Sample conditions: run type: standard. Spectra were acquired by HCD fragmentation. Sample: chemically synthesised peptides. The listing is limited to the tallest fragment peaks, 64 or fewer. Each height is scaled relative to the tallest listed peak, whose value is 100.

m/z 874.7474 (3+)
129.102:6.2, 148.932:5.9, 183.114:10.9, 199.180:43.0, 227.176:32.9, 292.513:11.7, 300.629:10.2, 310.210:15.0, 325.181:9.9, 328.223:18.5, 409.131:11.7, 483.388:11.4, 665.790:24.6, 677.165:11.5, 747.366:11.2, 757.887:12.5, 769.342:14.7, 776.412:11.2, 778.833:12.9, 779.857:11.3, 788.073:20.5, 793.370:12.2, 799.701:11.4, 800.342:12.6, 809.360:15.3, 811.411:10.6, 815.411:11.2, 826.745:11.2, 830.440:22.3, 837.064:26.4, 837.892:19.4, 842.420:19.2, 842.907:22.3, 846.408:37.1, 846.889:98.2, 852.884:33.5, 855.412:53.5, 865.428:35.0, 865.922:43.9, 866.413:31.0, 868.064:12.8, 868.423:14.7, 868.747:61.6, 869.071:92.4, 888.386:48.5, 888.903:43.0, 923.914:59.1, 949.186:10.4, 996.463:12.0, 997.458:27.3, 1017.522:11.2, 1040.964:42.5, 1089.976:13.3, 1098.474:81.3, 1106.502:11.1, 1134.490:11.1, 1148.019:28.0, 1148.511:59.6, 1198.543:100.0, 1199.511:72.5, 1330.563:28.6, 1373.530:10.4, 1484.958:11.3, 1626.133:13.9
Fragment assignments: 1198.543 is y21++, 869.071 is precursor-NH3+++, 1098.474 is y19++, 868.747 is precursor-H2O+++, 1148.511 is y20++ 13C, 923.914 is y16++, 888.386 is y15++, 199.180 is a2, 1040.964 is y18++, 852.884 is y14++, 227.176 is b2, 1330.563 is y10, 1148.019 is y20++, 997.458 is y17++, 665.790 is y10++, 328.223 is b3, 809.360 is y13++, 310.210 is b3-H2O, 1089.976 is y19-NH3++, 800.342 is y13-H2O++, 776.412 is b7, 129.102 is y1-H2O
Leading candidate: ILTVDSFAASSTVPHC[Carbamidomethyl]EQSC[Carbamidomethyl]REK
ID confidence: 0.90
Monoisotopic mass: 2621.2214 Da
Intensity explained: 50%
Stretches of unproven order: S11-V13, P14-K23